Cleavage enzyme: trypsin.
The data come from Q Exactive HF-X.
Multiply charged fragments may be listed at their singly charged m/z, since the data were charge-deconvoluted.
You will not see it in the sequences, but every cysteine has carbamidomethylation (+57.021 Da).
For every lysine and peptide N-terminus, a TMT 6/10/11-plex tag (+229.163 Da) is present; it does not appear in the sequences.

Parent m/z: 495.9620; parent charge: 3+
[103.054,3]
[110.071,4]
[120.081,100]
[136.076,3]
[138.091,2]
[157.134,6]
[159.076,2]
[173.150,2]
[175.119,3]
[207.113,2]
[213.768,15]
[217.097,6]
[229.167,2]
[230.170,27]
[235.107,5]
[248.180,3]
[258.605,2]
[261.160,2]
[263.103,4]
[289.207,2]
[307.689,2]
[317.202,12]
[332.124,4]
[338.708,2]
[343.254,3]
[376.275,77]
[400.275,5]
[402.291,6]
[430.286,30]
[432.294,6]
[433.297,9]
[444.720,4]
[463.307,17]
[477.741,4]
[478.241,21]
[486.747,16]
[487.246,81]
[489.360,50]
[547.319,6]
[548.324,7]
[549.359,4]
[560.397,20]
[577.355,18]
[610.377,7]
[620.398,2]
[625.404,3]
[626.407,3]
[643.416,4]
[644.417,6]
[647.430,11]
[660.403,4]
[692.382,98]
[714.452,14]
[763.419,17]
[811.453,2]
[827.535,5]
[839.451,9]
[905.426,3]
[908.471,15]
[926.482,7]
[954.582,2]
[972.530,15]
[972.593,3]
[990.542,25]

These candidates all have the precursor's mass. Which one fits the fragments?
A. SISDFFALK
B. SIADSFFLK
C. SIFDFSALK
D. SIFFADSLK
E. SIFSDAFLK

Answer: C (SIFDFSALK).

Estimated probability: 0.99
Fragment ions: y(1) (376.28), y(2) (489.36), y(3) (560.40), y(4) (647.43), b(1) (317.20), b(2) (430.29), b(3) (577.36), b(4) (692.38), b(5) (839.45), b(6) (926.48), b(6)-H2O (908.47), a(1) (289.21), a(2) (402.29), a(3) (549.36), a(5) (811.45), internal-SA (159.08), internal-FS-CO (207.11), internal-FS-H2O (217.10), internal-FS (235.11), internal-IF (261.16), internal-FD (263.10), imm(F) (120.08), tag ion (230.17)